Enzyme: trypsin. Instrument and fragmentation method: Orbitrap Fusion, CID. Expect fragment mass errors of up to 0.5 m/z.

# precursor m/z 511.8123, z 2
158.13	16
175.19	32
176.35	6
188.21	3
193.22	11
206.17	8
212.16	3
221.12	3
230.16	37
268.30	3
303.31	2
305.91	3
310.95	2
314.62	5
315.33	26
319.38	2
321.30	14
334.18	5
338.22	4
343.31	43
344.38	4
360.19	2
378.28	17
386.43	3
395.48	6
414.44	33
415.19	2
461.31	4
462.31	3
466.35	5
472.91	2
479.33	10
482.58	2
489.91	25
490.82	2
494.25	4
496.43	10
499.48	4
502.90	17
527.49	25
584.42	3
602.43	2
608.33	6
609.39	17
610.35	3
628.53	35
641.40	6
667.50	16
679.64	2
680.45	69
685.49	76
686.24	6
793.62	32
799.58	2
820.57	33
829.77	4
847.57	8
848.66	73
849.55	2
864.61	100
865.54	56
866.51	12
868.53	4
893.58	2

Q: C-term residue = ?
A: Residue: arginine (R).

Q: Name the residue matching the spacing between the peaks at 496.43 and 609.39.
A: The residue mass of leucine or isoleucine (L/I) is 113.08, which matches the gap of 112.96.

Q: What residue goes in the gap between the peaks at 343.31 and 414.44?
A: The gap is 71.13, which matches alanine (A), residue mass 71.04.

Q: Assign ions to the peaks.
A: {"y_1-NH3": 158.13, "y_1": 175.19, "a_1": 315.33, "y_2-NH3": 321.30, "y_2": 338.22, "b_1": 343.31, "y_3-NH3": 378.28, "a_2": 386.43, "b_2": 414.44, "y_4-NH3": 479.33, "y_4": 496.43, "a_3": 499.48, "precursor-H2O++": 502.90, "b_3": 527.49, "y_5": 609.39, "y_5 iso1": 610.35, "b_4": 628.53, "b_5-H2O": 667.50, "y_6": 680.45, "b_5": 685.49, "b_6": 848.66, "b_6 iso1": 849.55}

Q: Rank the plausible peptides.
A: {"(tmt)-LALTGYR": "99%"}

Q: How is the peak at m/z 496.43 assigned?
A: m/z 496.43 is assigned as y_4, that is, the last 4 residues (TGYR), charge 1+.